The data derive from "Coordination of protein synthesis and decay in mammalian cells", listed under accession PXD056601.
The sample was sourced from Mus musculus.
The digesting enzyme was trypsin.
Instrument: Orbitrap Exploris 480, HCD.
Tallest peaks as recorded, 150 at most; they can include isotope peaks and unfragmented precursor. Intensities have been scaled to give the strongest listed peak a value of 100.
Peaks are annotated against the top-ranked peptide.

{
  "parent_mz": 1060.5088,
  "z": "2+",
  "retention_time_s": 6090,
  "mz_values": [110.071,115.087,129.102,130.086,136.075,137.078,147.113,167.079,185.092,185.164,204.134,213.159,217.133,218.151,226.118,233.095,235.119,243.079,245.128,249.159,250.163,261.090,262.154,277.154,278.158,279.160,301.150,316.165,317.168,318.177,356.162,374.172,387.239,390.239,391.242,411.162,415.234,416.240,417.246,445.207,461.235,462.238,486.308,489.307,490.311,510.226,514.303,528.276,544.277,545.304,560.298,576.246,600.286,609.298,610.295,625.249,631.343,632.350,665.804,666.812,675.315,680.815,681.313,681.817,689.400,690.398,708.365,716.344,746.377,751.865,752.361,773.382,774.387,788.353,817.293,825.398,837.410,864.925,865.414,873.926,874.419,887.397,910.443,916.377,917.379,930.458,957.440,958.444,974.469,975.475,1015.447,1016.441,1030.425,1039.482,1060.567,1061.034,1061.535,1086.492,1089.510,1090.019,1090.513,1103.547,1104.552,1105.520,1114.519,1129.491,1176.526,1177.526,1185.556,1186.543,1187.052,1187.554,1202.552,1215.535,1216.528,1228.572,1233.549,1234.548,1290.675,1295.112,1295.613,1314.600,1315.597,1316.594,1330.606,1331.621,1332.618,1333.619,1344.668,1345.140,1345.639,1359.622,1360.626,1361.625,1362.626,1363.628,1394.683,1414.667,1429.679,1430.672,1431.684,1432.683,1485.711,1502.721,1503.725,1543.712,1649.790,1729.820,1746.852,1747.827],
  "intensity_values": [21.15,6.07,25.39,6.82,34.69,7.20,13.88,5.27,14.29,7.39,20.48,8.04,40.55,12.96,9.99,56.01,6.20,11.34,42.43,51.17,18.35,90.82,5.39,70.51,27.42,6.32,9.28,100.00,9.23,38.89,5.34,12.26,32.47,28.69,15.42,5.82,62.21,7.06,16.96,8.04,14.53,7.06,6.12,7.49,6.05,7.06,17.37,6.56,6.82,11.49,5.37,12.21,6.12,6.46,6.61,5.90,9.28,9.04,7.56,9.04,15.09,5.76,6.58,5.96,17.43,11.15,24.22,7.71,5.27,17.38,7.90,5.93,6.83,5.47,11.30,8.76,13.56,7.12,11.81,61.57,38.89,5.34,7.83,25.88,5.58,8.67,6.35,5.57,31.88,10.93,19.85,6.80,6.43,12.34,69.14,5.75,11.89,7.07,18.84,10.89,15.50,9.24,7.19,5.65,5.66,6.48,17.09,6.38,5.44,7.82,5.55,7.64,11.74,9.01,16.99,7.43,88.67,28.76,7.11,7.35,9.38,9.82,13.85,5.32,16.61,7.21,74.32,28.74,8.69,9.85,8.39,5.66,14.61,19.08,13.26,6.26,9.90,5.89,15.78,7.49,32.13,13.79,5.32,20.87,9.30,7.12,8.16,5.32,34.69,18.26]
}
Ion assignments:
ion	m/z
y(1)	147.11
y(2)	204.13
y(3)	318.18
y(4)	417.25
y(5)	545.30
y(6)	708.37
y(7)	837.41
y(8)	974.47
y(10)	1176.53
y(11)	1233.55
y(12)	1332.62
y(12)++	666.81
y(13)	1431.68
y(13)++	716.34
y(14)	1502.72
y(14)++	751.87
y(15)	1649.79
y(15)++	825.40
y(16)	1746.85
y(16)++	873.93
y(17)++	930.46
b(2)	261.09
b(3)	374.17
b(14)++	788.35
y(1)-H2O	129.10
y(1)-NH3	130.09
y(3)-NH3	301.15
y(5)-NH3	528.28
y(8)-NH3	957.44
y(11)-H2O	1215.54
y(11)-NH3	1216.53
y(12)-H2O	1314.60
y(12)-NH3	1315.60
y(13)-NH3	1414.67
y(16)-NH3	1729.82
y(16)-H2O++	864.93
y(16)-NH3++	865.41
b(2)-H2O	243.08
b(3)-H2O	356.16
b(5)-H2O	600.29
a(2)	233.10
PF-CO internal	217.13
PF internal	245.13
PFA internal	316.17
PFAV internal	415.23
PFAVV internal	514.30
H immonium	110.07
Y immonium	136.08
Y immonium 13C	137.08
PFA internal 13C	317.17
PFAV internal 13C	416.24
y(14)++ 13C	752.36
y(16)++ 13C	874.42
y(8)-NH3 13C	958.44
y(8) 13C	975.48
y(10) 13C	1177.53
y(11) 13C	1234.55
y(12)-NH3 13C	1316.59
y(12) 13C	1333.62
y(13) 13C	1432.68
y(14) 13C	1503.73
Possible sequences:
1. EMIPFAVVGSDHEYQVNGK - 99%
Share of listed intensity explained: 57%; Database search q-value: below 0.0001; Organism: Mus musculus; Measured neutral mass: 2119.003 Da; Residues the ladder does not order: E1-M2, S10-D11